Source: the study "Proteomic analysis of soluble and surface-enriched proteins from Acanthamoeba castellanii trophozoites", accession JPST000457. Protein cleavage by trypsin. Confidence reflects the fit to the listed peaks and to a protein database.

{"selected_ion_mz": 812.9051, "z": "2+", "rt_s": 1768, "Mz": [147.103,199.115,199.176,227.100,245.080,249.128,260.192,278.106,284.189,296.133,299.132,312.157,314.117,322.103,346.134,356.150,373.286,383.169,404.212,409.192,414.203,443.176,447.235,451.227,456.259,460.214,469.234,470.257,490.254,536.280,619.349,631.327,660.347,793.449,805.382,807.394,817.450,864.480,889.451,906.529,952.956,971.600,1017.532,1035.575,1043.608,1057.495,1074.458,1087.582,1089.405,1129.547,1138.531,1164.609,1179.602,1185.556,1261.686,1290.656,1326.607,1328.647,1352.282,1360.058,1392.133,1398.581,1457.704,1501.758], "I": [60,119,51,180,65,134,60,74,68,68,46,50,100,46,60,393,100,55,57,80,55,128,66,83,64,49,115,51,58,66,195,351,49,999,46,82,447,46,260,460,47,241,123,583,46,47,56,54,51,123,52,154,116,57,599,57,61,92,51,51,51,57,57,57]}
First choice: EFSPEEISSM(ox)VLIK
Estimated probability: 99%
Next best: none
Mods: oxidation on M10
Chemical formula: C72H117N15O25S
Monoisotopic mass: 1623.8066 Da
Precursor error: -6.7 ppm
Share of listed intensity explained: 53%
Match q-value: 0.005
Order taken from the database: E1-S3, S8-V11, I13-K14
Fragment assignments: internal PE at 227.100, a2 at 249.128, y2 at 260.192, internal SSM(ox) at 322.103, b3-18 at 346.134, internal PEE at 356.150, y3 at 373.286, b4-18 at 443.176, internal PEEI at 469.234, y11(2+) at 631.327, y7 at 793.449, y8 at 906.529, y9-18 at 1017.532, y9 at 1035.575, y10 at 1164.609, y11 at 1261.686